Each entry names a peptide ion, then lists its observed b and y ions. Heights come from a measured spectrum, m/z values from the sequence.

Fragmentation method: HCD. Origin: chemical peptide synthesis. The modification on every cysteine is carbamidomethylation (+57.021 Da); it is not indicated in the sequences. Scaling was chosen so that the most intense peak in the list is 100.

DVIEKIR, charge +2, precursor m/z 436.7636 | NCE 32
175.119 13 y1
215.103 25 b2
273.174 2 y4 2+
288.203 7 y2
328.187 3 b3
329.716 29 y5 2+
379.250 5 y6 2+
416.298 33 y3
545.341 85 y4
658.425 100 y5

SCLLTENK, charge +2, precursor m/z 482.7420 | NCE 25
147.113 2 y1
246.127 1 y4 2+
248.070 79 b2
261.156 12 y2
361.154 34 b3
390.198 7 y3
439.226 15 y7 2+
474.238 12 b4
491.246 40 y4
575.286 2 b5
604.330 64 y5
717.414 100 y6
877.445 2 y7

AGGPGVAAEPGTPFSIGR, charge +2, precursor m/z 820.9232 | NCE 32
175.119 4 y1
232.140 5 y2
283.140 3 b4
340.162 12 b5
345.224 2 y3
432.257 3 y4
439.230 20 b6
510.267 8 b7
581.304 4 b8
676.378 14 y6
710.347 5 b9
728.383 5 y15 2+
756.894 3 y16 2+
777.425 2 y7
834.447 4 y8
931.500 100 y9
965.469 1 b12
1060.542 19 y10
1131.579 37 y11
1202.616 64 y12
1301.685 5 y13
1358.706 3 y14